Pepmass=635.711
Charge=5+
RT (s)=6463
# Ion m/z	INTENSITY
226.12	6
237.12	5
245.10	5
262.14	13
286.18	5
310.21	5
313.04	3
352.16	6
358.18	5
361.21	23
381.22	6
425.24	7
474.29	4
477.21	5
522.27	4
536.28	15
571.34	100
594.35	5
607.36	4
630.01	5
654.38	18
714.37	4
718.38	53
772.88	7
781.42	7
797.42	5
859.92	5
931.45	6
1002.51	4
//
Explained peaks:
262.14: y2 +DK
361.21: y3 +V
474.29: y4 +I
571.34: y5 +P
286.18: y5++
718.38: y6 +M[+15.9949]
1002.51: y9 +NGI
931.45: b8
654.38: y6-CH4SO
245.10: internal-M[+15.9949]P
310.21: internal-PIV
352.16: internal-VDH
358.18: internal-IM[+15.9949]P
425.24: internal-PIVD
Matches:
  VLVDHFGYTTDGKHEQDMVNGIM[+15.9949]PIVDK (confidence 0.85)
  other (confidence 0.15)
PTMs: oxidation on M23 | Molecular formula: C139H216N36O45S2 | Calculated monoisotopic mass: 3173.5162 Da | Bond coverage: 7 of 27 | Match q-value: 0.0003 | Observed mass: 3173.519 Da

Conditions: The proteins had been digested by trypsin. Spectra were acquired on Q Exactive Plus.